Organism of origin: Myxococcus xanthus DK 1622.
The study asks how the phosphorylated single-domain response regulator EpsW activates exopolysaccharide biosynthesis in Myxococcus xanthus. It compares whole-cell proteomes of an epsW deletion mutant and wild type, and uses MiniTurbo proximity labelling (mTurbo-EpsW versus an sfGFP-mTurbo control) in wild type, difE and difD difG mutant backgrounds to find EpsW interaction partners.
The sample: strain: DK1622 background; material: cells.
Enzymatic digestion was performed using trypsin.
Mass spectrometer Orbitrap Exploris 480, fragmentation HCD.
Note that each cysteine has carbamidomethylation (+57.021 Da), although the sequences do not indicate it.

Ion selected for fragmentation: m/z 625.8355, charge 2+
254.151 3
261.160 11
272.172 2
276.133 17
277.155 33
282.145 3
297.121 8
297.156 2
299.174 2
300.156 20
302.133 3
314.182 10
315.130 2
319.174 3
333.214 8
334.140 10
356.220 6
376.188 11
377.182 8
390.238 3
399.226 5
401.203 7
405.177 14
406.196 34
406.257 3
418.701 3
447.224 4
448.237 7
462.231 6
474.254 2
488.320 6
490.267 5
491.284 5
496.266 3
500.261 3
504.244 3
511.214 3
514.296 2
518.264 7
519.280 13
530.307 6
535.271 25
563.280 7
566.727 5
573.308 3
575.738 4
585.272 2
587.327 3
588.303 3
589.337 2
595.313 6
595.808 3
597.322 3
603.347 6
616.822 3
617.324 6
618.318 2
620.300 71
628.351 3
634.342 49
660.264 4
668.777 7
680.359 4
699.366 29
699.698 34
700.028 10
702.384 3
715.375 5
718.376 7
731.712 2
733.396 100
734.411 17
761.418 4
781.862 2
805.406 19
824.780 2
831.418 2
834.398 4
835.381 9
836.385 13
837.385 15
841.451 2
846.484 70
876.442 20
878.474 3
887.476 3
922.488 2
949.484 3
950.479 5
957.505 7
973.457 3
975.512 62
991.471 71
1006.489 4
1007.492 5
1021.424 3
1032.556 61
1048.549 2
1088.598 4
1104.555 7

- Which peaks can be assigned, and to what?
  333.214 y3
448.237 y4
535.271 y5
634.342 y6
733.396 y7
846.484 y8
1032.556 y10
276.133 b3
405.177 b4
518.264 b5
617.324 b6
1104.555 b11
377.182 a4
490.267 a5
589.337 a6
616.822 precursor-H2O(2+)
282.145 int GEL-H2O
300.156 int GEL
302.133 int VSD
334.140 int FGE
399.226 int GELV
401.203 int VVSD
447.224 int FGEL

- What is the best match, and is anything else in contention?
  AFGELVVSDVSK - 99%